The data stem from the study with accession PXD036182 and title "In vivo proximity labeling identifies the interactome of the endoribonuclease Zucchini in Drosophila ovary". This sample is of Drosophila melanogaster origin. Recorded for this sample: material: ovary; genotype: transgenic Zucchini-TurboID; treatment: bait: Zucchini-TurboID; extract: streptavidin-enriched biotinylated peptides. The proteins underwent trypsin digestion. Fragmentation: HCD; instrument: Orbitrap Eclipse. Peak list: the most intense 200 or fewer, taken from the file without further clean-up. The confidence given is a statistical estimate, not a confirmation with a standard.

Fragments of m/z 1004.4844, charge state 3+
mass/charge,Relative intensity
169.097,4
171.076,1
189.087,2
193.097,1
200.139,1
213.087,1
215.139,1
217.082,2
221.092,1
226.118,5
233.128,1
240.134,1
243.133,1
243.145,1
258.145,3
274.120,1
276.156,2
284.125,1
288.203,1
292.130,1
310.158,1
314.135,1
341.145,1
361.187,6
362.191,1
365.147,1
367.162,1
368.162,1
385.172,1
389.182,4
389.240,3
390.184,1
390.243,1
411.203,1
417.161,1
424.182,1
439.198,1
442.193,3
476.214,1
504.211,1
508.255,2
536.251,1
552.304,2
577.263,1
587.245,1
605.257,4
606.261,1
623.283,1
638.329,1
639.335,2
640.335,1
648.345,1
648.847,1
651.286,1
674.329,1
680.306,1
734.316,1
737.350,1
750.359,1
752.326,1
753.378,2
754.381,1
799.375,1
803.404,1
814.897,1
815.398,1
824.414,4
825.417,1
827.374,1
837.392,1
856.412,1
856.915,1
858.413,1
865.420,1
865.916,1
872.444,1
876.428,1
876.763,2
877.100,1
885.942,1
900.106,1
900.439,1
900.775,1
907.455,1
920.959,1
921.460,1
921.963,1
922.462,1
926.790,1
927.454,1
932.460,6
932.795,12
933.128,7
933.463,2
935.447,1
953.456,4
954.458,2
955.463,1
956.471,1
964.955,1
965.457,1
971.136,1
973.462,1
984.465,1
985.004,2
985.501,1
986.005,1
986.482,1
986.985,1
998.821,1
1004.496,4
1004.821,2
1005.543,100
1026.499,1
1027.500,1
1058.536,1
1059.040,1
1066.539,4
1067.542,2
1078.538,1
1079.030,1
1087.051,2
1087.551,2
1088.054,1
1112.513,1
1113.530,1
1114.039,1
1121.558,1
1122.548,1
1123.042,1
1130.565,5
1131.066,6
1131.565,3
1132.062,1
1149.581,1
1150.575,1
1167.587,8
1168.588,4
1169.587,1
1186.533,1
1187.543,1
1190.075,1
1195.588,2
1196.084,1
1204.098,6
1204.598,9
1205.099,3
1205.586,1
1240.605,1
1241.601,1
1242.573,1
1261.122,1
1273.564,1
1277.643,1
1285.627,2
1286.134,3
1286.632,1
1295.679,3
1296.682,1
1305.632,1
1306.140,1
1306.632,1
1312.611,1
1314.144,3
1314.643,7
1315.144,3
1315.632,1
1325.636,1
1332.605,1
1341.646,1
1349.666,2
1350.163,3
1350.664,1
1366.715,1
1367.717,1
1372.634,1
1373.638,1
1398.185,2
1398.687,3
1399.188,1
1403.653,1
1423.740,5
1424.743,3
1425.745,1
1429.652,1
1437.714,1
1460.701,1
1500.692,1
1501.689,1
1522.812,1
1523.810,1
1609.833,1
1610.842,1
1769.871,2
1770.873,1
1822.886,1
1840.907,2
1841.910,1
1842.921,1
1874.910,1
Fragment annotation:
m/z 169.097: internal PA
m/z 189.087: a2
m/z 193.097: internal GY-CO
m/z 200.139: internal KA
m/z 213.087: internal DP
m/z 215.139: internal TL
m/z 217.082: b2
m/z 221.092: internal GY
m/z 226.118: internal PAG
m/z 243.133: internal LE
m/z 258.145: y2-H2O
m/z 276.156: y2
m/z 284.125: internal DPA
m/z 292.130: internal AGY
m/z 314.135: b3
m/z 341.145: internal DPAG
m/z 365.147: internal NSY
m/z 367.162: b4-H2O
m/z 368.162: internal GYF
m/z 385.172: b4
m/z 389.182: internal PAGY
m/z 389.240: y3
m/z 390.184: internal PAGY 13C
m/z 390.243: y3 13C
m/z 424.182: b5-H2O
m/z 439.198: internal AGYF
m/z 442.193: b5
m/z 536.251: internal PAGYF
m/z 552.304: y4
m/z 577.263: b11-H2O++
m/z 587.245: b6-H2O
m/z 605.257: b6
m/z 606.261: b6 13C
m/z 623.283: internal PAGYFS
m/z 639.335: y5
m/z 640.335: y5 13C
m/z 648.345: y11++
m/z 648.847: y11++ 13C
m/z 734.316: b7-H2O
m/z 752.326: b7
m/z 753.378: y6
m/z 754.381: y6 13C
m/z 824.414: y7
m/z 825.417: y7 13C
m/z 876.428: y16-H2O++
m/z 900.106: y25+++
m/z 900.439: y25+++ 13C
m/z 900.775: y25+++ 13C2
m/z 920.959: y17++
m/z 921.460: y17++ 13C
m/z 921.963: y17++ 13C2
m/z 922.462: y17++ 13C3
m/z 932.460: y26+++
m/z 932.795: y26+++ 13C
m/z 933.128: y26+++ 13C2
m/z 933.463: y26+++ 13C3
m/z 935.447: y8-H2O
m/z 953.456: y8
m/z 954.458: y8 13C
m/z 955.463: y8 13C2
m/z 956.471: y8 13C3
m/z 973.462: b19++
m/z 985.004: y18++
m/z 985.501: y18++ 13C
m/z 986.005: y18++ 13C2
m/z 1058.536: y19++
m/z 1059.040: y19++ 13C
m/z 1066.539: y9
m/z 1067.542: y9 13C
m/z 1078.538: y20-NH3++
m/z 1079.030: y20-NH3++ 13C
m/z 1087.051: y20++
m/z 1087.551: y20++ 13C
m/z 1088.054: y20++ 13C2
m/z 1121.558: y21-H2O++
m/z 1130.565: y21++
m/z 1131.066: y21++ 13C
m/z 1131.565: y21++ 13C2
m/z 1132.062: y21++ 13C3
m/z 1149.581: y10-H2O
m/z 1150.575: y10-H2O 13C
m/z 1167.587: y10
m/z 1168.588: y10 13C
m/z 1169.587: y10 13C2
m/z 1195.588: y22-NH3++
m/z 1196.084: y22-NH3++ 13C
m/z 1204.098: y22++
m/z 1204.598: y22++ 13C
m/z 1205.099: y22++ 13C2
m/z 1242.573: b12
m/z 1285.627: y23++
m/z 1286.134: y23++ 13C
m/z 1286.632: y23++ 13C2
m/z 1295.679: y11
m/z 1296.682: y11 13C
m/z 1305.632: y24-NH3++
m/z 1306.140: y24-NH3++ 13C
m/z 1306.632: y24-NH3++ 13C2
m/z 1314.144: y24++
m/z 1314.643: y24++ 13C
m/z 1315.144: y24++ 13C2
m/z 1349.666: y25++
m/z 1350.163: y25++ 13C
m/z 1350.664: y25++ 13C2
m/z 1366.715: y12
m/z 1367.717: y12 13C
m/z 1398.185: y26++
m/z 1398.687: y26++ 13C
m/z 1399.188: y26++ 13C2
m/z 1423.740: y13
m/z 1424.743: y13 13C
m/z 1425.745: y13 13C2
m/z 1522.812: y14
m/z 1523.810: y14 13C
m/z 1609.833: y15
m/z 1610.842: y15 13C
m/z 1769.871: y16
m/z 1770.873: y16 13C
m/z 1822.886: y17-H2O
m/z 1840.907: y17
m/z 1841.910: y17 13C
m/z 1842.921: y17 13C2
Proposed peptides:
* TDPAGYFSGFKAC[Carbamidomethyl]SVGAKTLEANSYLEK 99%
Formula: C134H203N33O44S | Precursor error: -2.3 ppm | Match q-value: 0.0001 | From protein: Proteasome subunit alpha type-6 (Prosalpha1, Q9XZJ4) | Residues: 154-181 | Organism: Drosophila melanogaster | Order taken from the database: T1-D2, E27-K28